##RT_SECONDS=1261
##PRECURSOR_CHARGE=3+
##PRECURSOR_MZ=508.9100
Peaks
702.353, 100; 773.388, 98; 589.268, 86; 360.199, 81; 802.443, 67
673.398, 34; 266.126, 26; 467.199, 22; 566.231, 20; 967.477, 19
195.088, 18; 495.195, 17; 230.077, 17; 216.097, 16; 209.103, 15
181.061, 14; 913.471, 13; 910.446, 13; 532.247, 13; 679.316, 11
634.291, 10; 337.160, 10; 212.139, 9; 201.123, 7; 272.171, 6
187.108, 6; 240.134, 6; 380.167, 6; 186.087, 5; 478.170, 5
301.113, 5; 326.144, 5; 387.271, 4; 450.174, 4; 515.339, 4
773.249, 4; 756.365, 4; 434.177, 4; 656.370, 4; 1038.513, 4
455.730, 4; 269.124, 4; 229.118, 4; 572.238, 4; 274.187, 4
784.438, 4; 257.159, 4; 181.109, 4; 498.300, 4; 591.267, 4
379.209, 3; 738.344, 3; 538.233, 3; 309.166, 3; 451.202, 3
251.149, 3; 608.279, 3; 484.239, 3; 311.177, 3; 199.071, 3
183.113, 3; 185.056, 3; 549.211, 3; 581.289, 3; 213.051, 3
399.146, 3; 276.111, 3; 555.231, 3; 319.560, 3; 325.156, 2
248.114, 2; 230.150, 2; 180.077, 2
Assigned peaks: {"702.353": "y7", "773.388": "y8", "589.268": "y6", "360.199": "y3", "266.126": "internal AGH", "967.477": "y10", "195.088": "internal GH", "230.077": "internal DN", "209.103": "internal HA", "910.446": "y9", "532.247": "y5", "634.291": "y13^2+", "337.160": "internal AGHA", "201.123": "internal SI", "240.134": "b3-18", "380.167": "internal NAGH", "186.087": "internal NA", "301.113": "internal DNA", "756.365": "y8-17", "1038.513": "y11", "455.730": "y9^2+", "229.118": "internal ID", "572.238": "y6-17", "181.109": "internal HA-28", "379.209": "internal GHAL", "484.239": "y10^2+", "183.113": "internal SI-18", "230.150": "a3"}
Interpretation: GSIDNAGHALGGDGQR
Confidence: confident
Modified residues: none
Elemental formula: C60H97N23O24
Intensity explained: 62%
Protein: Uncharacterized protein (LMXM_27_2170, E9AZC3)
Protein positions: 478-493
Observed mass: 1523.708 Da
Residues the ladder does not order: G1-I3, D4-N5, G12-D13, G14-R16

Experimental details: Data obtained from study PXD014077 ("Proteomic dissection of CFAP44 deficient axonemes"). Source species: Leishmania mexicana MHOM/GT/2001/U1103. Proteolysis was carried out with trypsin. Acquisition details: instrument Q Exactive, fragmentation HCD.